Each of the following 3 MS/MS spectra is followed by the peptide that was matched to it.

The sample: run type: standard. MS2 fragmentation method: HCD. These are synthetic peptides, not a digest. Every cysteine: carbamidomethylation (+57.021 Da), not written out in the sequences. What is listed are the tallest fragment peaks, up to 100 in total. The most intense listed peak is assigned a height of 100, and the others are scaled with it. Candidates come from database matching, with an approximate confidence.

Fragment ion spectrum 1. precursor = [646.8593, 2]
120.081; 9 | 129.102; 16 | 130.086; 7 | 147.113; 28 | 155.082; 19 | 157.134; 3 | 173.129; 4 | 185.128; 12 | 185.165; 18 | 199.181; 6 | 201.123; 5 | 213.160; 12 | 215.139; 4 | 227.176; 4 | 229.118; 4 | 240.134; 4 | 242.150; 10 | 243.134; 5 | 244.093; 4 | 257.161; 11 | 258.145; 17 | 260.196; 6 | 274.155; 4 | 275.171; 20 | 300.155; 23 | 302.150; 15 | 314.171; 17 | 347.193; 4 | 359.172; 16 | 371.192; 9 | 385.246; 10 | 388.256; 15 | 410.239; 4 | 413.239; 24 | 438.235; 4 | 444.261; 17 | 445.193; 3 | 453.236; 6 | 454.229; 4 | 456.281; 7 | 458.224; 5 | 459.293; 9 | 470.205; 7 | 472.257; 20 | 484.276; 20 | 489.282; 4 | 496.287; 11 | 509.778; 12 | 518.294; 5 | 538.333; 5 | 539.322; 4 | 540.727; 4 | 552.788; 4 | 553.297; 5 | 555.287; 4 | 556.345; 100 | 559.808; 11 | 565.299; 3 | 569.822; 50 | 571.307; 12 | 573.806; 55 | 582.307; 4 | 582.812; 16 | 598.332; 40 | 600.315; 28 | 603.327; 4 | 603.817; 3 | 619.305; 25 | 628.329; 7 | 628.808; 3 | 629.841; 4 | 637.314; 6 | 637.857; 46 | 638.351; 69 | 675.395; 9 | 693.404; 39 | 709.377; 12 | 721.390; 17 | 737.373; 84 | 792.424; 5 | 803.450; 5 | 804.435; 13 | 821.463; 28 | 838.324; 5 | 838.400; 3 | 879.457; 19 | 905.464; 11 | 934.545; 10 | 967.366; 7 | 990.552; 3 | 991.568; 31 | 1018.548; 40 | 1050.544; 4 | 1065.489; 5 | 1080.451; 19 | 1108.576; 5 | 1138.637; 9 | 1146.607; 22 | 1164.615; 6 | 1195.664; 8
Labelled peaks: immonium F 120.081; y1-H2O 129.102; y1-NH3 130.086; y1 147.113; b2 155.082; int. AL-CO 157.134; int. AL 185.128; int. LQ 242.150; y2-H2O 257.161; y2-NH3 258.145; a3 274.155; y2 275.171; b3 302.150; b4 359.172; y3 388.256; int. PALQ 410.239; a5 444.261; b9^2 453.236; y4 459.293; b5 472.257; y9^2 496.287; b10^2 509.778; y5-NH3 539.322; y5 556.345; b11-NH3^2 565.299; y10^2 569.822; b11^2 573.806; b6-H2O 582.307; y11^2 598.332; b6 600.315; precursor-H2O^2 637.857; precursor-NH3^2 638.351; y6 693.404; a7 709.377; b7 737.373; y7-NH3 804.435; y7 821.463; b9 905.464; y8 934.545; a10 990.552; y9 991.568; b10 1018.548; y10 1138.637; b11 1146.607; y11 1195.664
Top candidate: PGFGLQHPALQK
Certainty: secure
Modifications: none
Explained intensity: 69%
Measured neutral mass: 1291.704 Da

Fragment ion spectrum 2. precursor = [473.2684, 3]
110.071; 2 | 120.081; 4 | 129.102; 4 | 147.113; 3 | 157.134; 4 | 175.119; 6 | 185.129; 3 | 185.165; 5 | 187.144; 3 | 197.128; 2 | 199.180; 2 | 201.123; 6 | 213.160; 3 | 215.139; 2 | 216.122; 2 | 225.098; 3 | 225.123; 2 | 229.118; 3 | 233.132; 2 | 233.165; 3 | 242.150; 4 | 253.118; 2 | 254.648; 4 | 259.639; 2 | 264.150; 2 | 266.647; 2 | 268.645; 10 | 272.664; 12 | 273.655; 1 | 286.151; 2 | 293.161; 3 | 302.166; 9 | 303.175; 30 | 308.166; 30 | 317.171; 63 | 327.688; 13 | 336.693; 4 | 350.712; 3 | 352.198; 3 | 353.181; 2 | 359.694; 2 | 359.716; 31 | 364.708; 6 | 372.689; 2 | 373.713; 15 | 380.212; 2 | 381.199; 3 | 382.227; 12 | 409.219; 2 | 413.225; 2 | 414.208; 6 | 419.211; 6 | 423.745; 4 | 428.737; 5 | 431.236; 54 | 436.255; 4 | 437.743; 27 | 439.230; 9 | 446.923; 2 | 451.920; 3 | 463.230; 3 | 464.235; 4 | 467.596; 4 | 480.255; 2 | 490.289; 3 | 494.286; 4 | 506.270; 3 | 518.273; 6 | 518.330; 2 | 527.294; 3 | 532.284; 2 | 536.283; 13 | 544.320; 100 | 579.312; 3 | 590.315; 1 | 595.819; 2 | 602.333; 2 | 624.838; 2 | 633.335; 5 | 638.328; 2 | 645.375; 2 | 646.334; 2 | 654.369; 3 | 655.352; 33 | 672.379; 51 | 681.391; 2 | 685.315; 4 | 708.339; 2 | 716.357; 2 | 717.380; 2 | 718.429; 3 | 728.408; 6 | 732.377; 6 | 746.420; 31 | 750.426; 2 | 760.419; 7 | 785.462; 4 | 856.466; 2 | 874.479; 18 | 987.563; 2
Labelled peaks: immonium H 110.071; y1 175.119; a2 187.144; b2-H2O 197.128; b2 215.139; y3^2 216.122; int. HS 225.098; int. LQ 242.150; b5-H2O^2 259.639; y4-NH3^2 264.150; b5^2 268.645; y4^2 272.664; y2-NH3 286.151; y2 303.175; b6-H2O^2 308.166; b6^2 317.171; y5^2 336.693; b3 352.198; b7-H2O^2 364.708; b7^2 373.713; y3-H2O 413.225; y3-NH3 414.208; b8-H2O^2 428.737; y3 431.236; int. PPLQ 436.255; b8^2 437.743; b4 439.230; precursor-NH3^3 467.596; y8^2 490.289; b9^2 494.286; b5-H2O 518.273; y4-NH3 527.294; b5 536.283; y4 544.320; y10^2 602.333; b6 633.335; y5-NH3 655.352; y5 672.379; a7 718.429; b7-H2O 728.408; b7 746.420; y6 785.462; b8-H2O 856.466; b8 874.479; b9 987.563
Top candidate: TLHSPPLQLQQR
Certainty: secure
Modifications: none
Explained intensity: 74%
Measured neutral mass: 1416.783 Da

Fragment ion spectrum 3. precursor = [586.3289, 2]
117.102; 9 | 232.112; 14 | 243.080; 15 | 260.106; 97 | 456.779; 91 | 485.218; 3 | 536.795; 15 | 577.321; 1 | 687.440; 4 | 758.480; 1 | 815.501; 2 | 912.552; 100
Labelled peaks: a2 232.112; b2 260.106; y10^2 456.779; b5 485.218; y11^2 536.795; precursor-H2O^2 577.321; y7 687.440; y8 758.480; y9 815.501; y10 912.552
Top candidate: VCPGAGGTVILK
Certainty: probable
Modifications: only the fixed ones
Explained intensity: 93%
Measured neutral mass: 1170.643 Da